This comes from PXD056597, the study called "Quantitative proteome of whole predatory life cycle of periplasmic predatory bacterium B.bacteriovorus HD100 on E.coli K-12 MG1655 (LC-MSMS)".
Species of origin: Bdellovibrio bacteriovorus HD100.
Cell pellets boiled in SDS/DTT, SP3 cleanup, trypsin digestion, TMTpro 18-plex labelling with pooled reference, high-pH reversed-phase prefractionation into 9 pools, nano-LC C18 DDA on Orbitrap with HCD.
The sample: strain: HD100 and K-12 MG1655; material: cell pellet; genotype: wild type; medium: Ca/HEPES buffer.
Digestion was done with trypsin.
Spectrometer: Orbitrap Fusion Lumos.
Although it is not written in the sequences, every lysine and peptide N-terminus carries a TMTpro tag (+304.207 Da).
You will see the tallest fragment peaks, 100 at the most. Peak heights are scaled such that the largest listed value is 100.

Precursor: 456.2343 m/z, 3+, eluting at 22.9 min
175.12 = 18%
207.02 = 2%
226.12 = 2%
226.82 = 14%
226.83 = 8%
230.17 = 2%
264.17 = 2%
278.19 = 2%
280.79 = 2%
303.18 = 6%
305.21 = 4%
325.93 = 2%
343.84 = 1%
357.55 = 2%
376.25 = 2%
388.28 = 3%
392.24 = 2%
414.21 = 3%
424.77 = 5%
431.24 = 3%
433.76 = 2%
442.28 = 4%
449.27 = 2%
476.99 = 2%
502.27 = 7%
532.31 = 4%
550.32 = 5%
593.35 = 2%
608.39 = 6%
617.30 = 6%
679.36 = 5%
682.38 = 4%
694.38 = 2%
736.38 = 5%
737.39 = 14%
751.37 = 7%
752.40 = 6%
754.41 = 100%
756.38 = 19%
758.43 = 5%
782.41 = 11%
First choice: SGTEADAQAGR
Estimated probability: 0.99
PTMs: only the fixed ones; Precursor error: +0.1 ppm; Explained intensity: 22%; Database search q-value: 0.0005
Peak annotations:
175.12 y1
303.18 y3
431.24 y4
502.27 y5
617.30 y6
392.24 b1
449.27 b2
550.32 b3
679.36 b4
414.21 y4-NH3
532.31 b3-H2O
305.21 tag ion